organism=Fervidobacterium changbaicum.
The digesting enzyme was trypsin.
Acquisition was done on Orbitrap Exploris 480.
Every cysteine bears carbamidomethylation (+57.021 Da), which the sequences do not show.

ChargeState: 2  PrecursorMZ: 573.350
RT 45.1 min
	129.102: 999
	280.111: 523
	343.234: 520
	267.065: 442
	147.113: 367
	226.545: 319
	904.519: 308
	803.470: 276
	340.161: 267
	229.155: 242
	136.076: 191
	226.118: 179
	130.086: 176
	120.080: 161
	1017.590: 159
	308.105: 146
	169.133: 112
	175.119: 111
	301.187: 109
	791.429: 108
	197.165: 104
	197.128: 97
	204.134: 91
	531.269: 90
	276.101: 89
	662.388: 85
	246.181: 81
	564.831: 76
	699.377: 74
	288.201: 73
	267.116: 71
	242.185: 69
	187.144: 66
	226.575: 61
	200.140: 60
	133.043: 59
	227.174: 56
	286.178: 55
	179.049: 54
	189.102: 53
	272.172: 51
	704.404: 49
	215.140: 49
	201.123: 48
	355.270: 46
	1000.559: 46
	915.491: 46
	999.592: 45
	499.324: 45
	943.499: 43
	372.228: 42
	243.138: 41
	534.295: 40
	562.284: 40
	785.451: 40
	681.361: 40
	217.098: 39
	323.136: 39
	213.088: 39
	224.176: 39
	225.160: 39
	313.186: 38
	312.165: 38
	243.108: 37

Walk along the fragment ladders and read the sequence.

Precursor m/z 573.350 at 2+ works out to 1144.685 Da neutral mass.

y series, C-terminal end first, starting from the mass of water plus a proton (19.018):
y1 147.113: +128.095 = K
y2 246.181: +99.068 = V
y3 343.234: +97.053 = P
y? 499.324: +156.090 = a mass that would fit R, or G + V
y? 662.388: +163.064 = Y
y? 791.429: +129.041 = E
y? 904.519: +113.090 = L/I
y? 1017.590: +113.071 = L/I
MH+ exceeds the last y ion by 128.10, corresponding to K

b series, N-terminal residue first, counted from a proton (1.007):
b2 242.185: +241.178 = a mass that would fit K + L/I
b3 355.270: +113.085 = L/I
b? 704.404: +349.134 = a mass that would fit W + Y
b? 803.470: +99.066 = V
b? 999.592: +196.122 = a mass that would fit P + V
Mass difference, last b ion to MH+ minus H2O: 128.09 = K

Given the precursor mass, the b ion at 704.404 and the y ion at 499.324 break bonds that are 57.03 apart: G

The peptide KLLEYGVPVK is the match, with a theoretical mass of 1144.686 Da. These steps cannot tell L from I.

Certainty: secure, 99%
Peaks accounted for: 129.102: y1-H2O; 130.086: y1-NH3; 136.076: imm(Y); 147.113: y1; 224.176: b2-H2O; 225.160: b2-NH3; 229.155: y2-NH3; 242.185: b2; 246.181: y2; 343.234: y3; 355.270: b3; 499.324: y5; 564.831: parent-NH3(2+); 662.388: y6; 704.404: b6; 785.451: b7-H2O; 791.429: y7; 803.470: b7; 904.519: y8; 999.592: b9; 1000.559: y9-NH3; 1017.590: y9